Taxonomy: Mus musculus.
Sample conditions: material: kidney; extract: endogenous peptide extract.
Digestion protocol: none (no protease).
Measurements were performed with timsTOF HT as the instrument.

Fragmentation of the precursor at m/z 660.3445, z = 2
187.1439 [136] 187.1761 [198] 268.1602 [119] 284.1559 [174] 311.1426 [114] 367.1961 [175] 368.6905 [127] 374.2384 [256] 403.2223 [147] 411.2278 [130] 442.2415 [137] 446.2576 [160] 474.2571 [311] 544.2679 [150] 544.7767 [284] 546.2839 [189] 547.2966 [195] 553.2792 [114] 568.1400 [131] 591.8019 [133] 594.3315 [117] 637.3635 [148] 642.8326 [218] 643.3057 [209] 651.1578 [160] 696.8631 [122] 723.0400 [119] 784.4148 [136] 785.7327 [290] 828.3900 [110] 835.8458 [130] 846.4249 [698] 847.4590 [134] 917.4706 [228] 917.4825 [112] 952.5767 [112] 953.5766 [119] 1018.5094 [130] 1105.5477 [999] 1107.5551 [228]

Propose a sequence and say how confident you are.
TLSTASVNGDLKN
Probability correct: 0.99

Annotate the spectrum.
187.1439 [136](a2) 187.1761 [198](?) 268.1602 [119](?) 284.1559 [174](b3-H2O) 311.1426 [114](?) 367.1961 [175](?) 368.6905 [127](?) 374.2384 [256](y3) 403.2223 [147](b4) 411.2278 [130](?) 442.2415 [137](?) 446.2576 [160](a5) 474.2571 [311](b5) 544.2679 [150](y11-H2O²⁺) 544.7767 [284](?) 546.2839 [189](y5) 547.2966 [195](?) 553.2792 [114](y11²⁺) 568.1400 [131](?) 591.8019 [133](?) 594.3315 [117](?) 637.3635 [148](?) 642.8326 [218](?) 643.3057 [209](y6-NH3) 651.1578 [160](?) 696.8631 [122](?) 723.0400 [119](?) 784.4148 [136](?) 785.7327 [290](?) 828.3900 [110](?) 835.8458 [130](?) 846.4249 [698](y8) 847.4590 [134](?) 917.4706 [228](y9) 917.4825 [112](?) 952.5767 [112](?) 953.5766 [119](?) 1018.5094 [130](y10) 1105.5477 [999](y11) 1107.5551 [228](?)

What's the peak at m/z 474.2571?
What appears at m/z 474.2571 is b5, namely the first 5 residues (TLSTA), charge 1+.

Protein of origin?
Sodium-dependent neutral amino acid transporter B(0)AT1 (Slc6a19, Q9D687), residues 622 to 634.

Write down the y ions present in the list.
y3, y5, y8, y9, y10 and y11.